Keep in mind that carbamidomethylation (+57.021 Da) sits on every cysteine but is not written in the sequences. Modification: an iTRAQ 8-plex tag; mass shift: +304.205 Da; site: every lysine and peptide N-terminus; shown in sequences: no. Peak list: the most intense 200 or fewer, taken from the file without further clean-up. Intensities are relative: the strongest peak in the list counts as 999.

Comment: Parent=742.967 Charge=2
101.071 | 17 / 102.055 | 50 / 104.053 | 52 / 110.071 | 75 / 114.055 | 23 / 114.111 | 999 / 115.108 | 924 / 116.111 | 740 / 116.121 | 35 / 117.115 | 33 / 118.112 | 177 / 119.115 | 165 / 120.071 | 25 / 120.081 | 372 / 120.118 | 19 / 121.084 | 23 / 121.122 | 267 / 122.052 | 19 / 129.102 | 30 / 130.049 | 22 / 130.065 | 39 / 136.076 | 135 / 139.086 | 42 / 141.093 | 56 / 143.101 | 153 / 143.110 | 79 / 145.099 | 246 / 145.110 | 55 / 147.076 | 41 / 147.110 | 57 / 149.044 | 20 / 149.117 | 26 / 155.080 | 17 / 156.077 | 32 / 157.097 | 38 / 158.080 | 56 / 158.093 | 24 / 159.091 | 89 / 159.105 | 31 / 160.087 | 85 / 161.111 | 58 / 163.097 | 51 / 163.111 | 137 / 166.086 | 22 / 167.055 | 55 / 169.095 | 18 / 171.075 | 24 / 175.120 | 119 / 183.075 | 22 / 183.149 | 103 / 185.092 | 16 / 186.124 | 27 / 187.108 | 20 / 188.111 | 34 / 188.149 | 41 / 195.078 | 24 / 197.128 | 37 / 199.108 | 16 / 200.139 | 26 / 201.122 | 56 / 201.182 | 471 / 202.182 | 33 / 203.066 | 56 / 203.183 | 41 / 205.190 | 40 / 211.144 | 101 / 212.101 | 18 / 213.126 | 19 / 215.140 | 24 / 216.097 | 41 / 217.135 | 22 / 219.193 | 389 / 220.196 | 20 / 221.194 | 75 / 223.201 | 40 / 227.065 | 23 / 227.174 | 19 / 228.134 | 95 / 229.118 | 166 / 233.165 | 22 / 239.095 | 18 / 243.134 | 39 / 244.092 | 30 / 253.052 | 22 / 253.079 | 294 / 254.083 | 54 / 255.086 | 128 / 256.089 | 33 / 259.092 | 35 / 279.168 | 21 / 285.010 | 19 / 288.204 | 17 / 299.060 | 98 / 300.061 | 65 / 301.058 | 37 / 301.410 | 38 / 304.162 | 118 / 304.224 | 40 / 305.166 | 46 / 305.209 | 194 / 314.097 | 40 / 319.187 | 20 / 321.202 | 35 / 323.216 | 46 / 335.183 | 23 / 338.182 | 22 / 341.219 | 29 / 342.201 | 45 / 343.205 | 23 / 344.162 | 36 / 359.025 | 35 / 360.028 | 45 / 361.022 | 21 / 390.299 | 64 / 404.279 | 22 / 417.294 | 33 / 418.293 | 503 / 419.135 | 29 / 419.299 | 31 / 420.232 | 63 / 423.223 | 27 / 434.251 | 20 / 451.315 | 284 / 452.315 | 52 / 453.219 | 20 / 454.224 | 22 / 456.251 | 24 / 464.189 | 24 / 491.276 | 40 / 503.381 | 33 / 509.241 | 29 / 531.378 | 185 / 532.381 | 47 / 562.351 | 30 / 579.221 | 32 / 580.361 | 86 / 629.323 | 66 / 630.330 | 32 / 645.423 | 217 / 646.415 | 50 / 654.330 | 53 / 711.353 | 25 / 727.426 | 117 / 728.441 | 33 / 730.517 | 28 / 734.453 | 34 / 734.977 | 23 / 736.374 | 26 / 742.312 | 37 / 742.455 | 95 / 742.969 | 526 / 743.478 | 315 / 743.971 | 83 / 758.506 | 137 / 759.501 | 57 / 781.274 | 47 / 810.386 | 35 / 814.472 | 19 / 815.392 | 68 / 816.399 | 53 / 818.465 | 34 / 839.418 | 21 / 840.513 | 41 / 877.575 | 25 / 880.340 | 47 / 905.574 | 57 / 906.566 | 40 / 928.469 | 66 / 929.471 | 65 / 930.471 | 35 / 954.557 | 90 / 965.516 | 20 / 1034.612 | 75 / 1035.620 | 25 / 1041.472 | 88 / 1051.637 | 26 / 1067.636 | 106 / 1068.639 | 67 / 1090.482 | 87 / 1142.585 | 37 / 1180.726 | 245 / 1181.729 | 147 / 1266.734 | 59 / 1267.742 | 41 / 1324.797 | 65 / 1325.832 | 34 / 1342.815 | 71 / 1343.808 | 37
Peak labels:
- y1 +K, 451.315
- y2 +E, 580.361
- y3 +F, 727.426
- y4 +L, 840.513
- y5 +N, 954.557
- y6 +L, 1067.636
- b1 +L, 418.293
- b2 +L, 531.378
- b3 +N, 645.423
- b4 +L, 758.506
- b5 +F, 905.574
- b6 +E, 1034.612
- y2-H2O, 562.351
- a1, 390.299
- a2, 503.381
- a5, 877.575
- prec-NH3(2+), 734.453
- prec(2+), 742.969
- int LNL, 341.219
- immonium E, 102.055
- reporter, 114.111
- reporter, 115.108
- reporter, 116.111
- reporter, 116.121
- reporter, 117.115
- reporter, 118.112
- reporter, 119.115
- reporter, 120.118
- reporter, 121.122
- b1 M+1, 419.299
- y1 M+1, 452.315
- b2 M+1, 532.381
- b6 M+1, 1035.620
- y6 M+1, 1068.639
Match: LLNLFEK
Confidence: near certain
Modified residues: only the fixed ones | Elemental formula: C56[13C]14H117N15[15N]2O17 | Calculated mass: 1483.9224 Da | Bonds covered: 6 of 6 | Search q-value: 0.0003 | Protein match: Kelch motif family protein (C7M84_010367, A0A3R7QLK3) | Observed mass: 1483.919 Da | Order not fixed by the main ion series: none

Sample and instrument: Derived from Penaeus vannamei. Recorded for this sample: material: hepatopancreas; treatment: white spot syndrome virus infection; time: 12 h post infection. Protein cleavage by trypsin. Recorded on Q Exactive HF.